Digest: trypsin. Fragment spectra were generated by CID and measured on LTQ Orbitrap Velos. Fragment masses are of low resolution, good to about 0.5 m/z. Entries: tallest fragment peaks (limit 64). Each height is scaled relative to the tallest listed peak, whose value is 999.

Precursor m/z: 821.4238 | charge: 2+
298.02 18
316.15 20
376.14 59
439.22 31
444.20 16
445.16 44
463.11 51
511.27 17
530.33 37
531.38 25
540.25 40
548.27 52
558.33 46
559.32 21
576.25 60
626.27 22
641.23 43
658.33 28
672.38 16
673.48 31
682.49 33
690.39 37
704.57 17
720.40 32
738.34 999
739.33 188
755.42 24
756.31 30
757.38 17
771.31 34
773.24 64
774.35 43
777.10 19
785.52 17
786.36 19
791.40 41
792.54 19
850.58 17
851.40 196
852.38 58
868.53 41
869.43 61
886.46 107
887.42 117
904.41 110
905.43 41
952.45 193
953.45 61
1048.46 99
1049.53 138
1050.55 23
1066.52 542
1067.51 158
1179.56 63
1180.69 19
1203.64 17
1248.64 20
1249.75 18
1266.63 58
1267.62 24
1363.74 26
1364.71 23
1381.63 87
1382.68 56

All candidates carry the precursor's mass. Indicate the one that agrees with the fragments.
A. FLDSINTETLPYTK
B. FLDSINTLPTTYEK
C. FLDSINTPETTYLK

B. Matched b and y fragment ions: 11 for A, 17 for B and 12 for C.

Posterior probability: 99%
Identified fragments: 439.22: y3+ +YEK | 540.25: y4+ +T | 641.23: y5+ +T | 738.34: y6+ +P | 851.40: y7+ +L | 952.45: y8+ +T | 1066.52: y9+ +N | 1179.56: y10+ +I | 1266.63: y11+ +S | 1381.63: y12+ +D | 376.14: b3+ +FLD | 463.11: b4+ +S | 576.25: b5+ +I | 690.39: b6+ +N | 791.40: b7+ +T | 904.41: b8+ +L | 1203.64: b11+ +PTT | 720.40: y6-H2O+ | 1048.46: y9-H2O+ | 1049.53: y9-NH3+ | 1248.64: y11-H2O+ | 1363.74: y12-H2O+ | 445.16: b4-H2O+ | 558.33: b5-H2O+ | 773.24: b7-H2O+ | 886.46: b8-H2O+ | 887.42: b8-NH3+ | 548.27: a5+ | 559.32: b5-H2O+ M+1 | 739.33: y6+ M+1 | 792.54: b7+ M+1 | 852.38: y7+ M+1 | 905.43: b8+ M+1 | 953.45: y8+ M+1 | 1050.55: y9-NH3+ M+1 | 1067.51: y9+ M+1 | 1180.69: y10+ M+1 | 1249.75: y11-H2O+ M+1 | 1267.62: y11+ M+1 | 1382.68: y12+ M+1